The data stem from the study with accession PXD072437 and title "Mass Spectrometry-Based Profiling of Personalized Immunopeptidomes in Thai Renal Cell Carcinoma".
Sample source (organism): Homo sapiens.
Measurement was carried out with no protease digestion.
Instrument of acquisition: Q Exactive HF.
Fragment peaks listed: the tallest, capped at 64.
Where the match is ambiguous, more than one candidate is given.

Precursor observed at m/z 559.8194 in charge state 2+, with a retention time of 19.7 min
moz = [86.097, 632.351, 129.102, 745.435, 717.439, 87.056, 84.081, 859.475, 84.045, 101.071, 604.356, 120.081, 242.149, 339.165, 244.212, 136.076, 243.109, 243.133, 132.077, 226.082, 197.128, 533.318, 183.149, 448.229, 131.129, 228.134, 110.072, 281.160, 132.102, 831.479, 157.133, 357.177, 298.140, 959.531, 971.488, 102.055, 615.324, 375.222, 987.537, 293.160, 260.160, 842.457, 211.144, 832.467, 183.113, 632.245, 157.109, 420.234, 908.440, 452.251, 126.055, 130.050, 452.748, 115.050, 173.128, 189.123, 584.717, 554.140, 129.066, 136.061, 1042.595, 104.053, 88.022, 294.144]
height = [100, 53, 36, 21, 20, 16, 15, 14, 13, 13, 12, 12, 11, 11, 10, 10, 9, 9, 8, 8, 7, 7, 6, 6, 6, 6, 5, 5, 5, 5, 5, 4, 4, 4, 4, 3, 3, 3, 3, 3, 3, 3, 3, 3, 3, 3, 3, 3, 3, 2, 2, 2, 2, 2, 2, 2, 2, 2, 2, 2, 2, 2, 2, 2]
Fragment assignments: 132.10: y1 +I, 260.16: y2 +Q, 448.23: b3 +RQY, 281.16: b4^2+ +L, 632.35: b5 +A, 745.44: b6 +I, 859.48: b7 +N, 987.54: b8 +Q, 242.15: y2-H2O, 243.13: y2-NH3, 357.18: y3-NH3, 615.32: b5-NH3, 842.46: b7-NH3, 420.23: a3, 604.36: a5, 717.44: a6, 831.48: a7, 228.13: internal-IN, 243.11: internal-NQ, 84.05: imm. Q-NH3, 86.10: imm. L/I, 87.06: imm. N, 101.07: imm. Q, 136.08: imm. Y
Suggested sequence: RQYLAINQI - almost certain
Precursor error: -0.1 ppm; Matched intensity: 63%; From protein: Inositol 1,4,5-trisphosphate-gated calcium channel ITPR2 (ITPR2, Q14571); Neutral mass: 1117.624 Da